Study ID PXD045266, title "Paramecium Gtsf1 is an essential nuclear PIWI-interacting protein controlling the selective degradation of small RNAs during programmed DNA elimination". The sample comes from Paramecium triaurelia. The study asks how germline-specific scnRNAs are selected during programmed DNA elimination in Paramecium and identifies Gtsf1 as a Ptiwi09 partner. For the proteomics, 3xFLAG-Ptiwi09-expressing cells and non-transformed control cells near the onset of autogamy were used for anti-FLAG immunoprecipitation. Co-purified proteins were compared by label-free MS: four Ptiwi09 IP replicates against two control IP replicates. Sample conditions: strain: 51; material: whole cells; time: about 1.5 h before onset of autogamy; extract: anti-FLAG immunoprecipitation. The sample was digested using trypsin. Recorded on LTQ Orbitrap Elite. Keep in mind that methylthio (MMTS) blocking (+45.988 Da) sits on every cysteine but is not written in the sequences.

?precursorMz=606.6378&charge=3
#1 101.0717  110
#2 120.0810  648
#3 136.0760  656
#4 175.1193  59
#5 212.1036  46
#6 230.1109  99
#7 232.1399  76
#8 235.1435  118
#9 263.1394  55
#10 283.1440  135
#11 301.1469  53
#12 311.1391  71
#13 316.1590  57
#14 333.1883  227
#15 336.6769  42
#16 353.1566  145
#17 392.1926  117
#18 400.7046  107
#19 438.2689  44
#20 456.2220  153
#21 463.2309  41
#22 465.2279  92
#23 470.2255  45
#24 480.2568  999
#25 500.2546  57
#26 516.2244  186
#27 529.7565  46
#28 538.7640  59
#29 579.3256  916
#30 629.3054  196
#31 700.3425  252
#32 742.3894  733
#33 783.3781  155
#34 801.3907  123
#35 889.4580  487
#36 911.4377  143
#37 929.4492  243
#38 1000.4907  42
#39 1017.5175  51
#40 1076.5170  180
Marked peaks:
imm(Q)	101.0717
imm(F)	120.0810
imm(Y)	136.0760
y_1	175.1193
y_2	232.1399
internal YV-CO	235.1435
internal YV	263.1394
internal FY-CO	283.1440
internal FY	311.1391
y_3-NH3	316.1590
y_3	333.1883
b_3	353.1566
b_7-H2O²⁺	392.1926
b_8-H2O²⁺	456.2220
y_4-NH3	463.2309
b_8²⁺	465.2279
y_4	480.2568
y_8-H2O²⁺	500.2546
b_4	516.2244
b_9-H2O²⁺	529.7565
b_9²⁺	538.7640
y_5	579.3256
b_5	629.3054
b_6	700.3425
y_6	742.3894
b_7-H2O	783.3781
b_7	801.3907
y_7	889.4580
b_8-H2O	911.4377
b_8	929.4492
y_8-NH3	1000.4907
y_8	1017.5175
b_9	1076.5170
Leading candidate: TNHYLATQFYVFTGR
Probability correct: 99%
Not ruled out: n/a
Elemental formula: C85H120N22O23; Calculated monoisotopic mass: 1816.8897 Da; Error: +1.0 ppm; Intensity explained: 95%; Backbone bonds with an ion: 12 of 14; Measured neutral mass: 1816.892 Da; Order not fixed by the main ion series: T1-H3